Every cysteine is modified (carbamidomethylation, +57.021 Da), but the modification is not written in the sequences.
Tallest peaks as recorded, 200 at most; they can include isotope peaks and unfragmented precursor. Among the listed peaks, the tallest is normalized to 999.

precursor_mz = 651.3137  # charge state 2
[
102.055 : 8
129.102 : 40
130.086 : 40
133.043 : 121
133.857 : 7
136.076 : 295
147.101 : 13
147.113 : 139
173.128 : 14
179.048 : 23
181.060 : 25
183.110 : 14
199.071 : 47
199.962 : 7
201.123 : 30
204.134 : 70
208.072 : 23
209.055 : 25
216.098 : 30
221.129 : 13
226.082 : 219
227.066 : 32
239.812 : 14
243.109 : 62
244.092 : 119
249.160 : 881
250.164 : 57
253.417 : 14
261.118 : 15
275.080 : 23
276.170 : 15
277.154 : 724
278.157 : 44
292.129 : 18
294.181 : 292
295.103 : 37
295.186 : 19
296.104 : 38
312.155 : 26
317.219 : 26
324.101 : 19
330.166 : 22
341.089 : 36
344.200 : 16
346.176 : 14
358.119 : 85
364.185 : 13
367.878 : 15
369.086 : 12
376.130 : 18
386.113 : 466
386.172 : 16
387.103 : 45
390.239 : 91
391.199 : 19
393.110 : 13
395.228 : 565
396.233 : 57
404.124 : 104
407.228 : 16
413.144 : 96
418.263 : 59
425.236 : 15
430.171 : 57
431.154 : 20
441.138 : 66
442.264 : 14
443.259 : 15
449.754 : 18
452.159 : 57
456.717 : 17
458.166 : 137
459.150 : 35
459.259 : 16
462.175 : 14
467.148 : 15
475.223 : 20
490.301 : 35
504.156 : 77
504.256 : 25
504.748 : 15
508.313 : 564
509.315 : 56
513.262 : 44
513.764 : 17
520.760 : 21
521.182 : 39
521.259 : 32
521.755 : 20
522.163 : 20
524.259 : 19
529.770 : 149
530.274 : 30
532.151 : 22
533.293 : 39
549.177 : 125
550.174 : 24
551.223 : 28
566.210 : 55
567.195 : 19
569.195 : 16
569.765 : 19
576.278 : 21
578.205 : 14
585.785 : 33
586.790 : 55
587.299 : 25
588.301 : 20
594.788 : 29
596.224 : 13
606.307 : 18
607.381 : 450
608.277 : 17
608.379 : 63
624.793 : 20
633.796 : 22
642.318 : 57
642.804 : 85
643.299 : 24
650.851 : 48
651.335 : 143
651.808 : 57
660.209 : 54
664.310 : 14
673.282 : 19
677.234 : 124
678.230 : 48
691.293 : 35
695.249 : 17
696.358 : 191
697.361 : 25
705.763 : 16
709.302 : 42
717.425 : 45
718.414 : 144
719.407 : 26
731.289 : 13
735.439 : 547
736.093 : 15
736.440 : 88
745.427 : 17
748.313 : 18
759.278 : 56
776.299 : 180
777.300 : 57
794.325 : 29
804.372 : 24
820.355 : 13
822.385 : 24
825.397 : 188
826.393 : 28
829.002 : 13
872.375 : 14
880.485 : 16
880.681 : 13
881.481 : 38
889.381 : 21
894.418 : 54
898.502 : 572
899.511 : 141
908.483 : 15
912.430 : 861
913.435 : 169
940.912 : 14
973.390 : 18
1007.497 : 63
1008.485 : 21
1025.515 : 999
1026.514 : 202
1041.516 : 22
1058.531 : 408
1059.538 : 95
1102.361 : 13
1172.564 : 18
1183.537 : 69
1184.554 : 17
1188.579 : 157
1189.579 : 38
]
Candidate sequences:
  ENCYQVLTFK - 99%
Mods: only the fixed ones; Cleavages seen: 9 of 9; Observed mass: 1300.613 Da; Residues whose order the peaks leave open: none
Ions assigned: y2-NH3 277.154 | y7 898.502 | y3 395.228 | y4 508.313 | y6 735.439 | b3-H2O 386.113 | y5 607.381 | y8 1058.531 | immonium Y 136.076 | y2 294.181 | b2-H2O 226.082 | b6-H2O 776.299 | y8(2+) 529.770 | y6-NH3 718.414 | y7+i 899.511 | y1 147.113 | b4-H2O 549.177 | b5-H2O 677.234 | immonium C(cam) 133.043 | b2 244.092 | b3 404.124 | y8+i 1059.538 | y6+i 736.440 | parent-NH3(2+) 642.804 | y5+i 608.379 | internal-CYQ 452.159 | b6-H2O+i 777.300 | y3+i 396.233 | y4+i 509.315 | y9(2+) 586.790 | y6-H2O 717.425 | y2-NH3+i 278.157 | y1-H2O 129.102 | y1-NH3 130.086 | internal-CY-CO 296.104 | y7-NH3 881.481 | y4-H2O 490.301 | y8-NH3(2+) 521.259 | b2-NH3 227.066 | y8(2+)+i 530.274 | a2 216.098 | internal-NC 275.080 | y8-NH3 1041.516 | y8-H2O(2+) 520.760 | b7-H2O 889.381 | internal-CY 324.101 | y2+i 295.186 | internal-YQV 391.199 | internal-YQ 292.129 | y7(2+) 449.754 | a3 376.130 | b5 695.249 | y7-H2O 880.485 | y2-H2O 276.170 | internal-QVLT 442.264 | a1 102.055

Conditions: Tandem mass spectra were obtained by HCD. Material: synthetic peptides.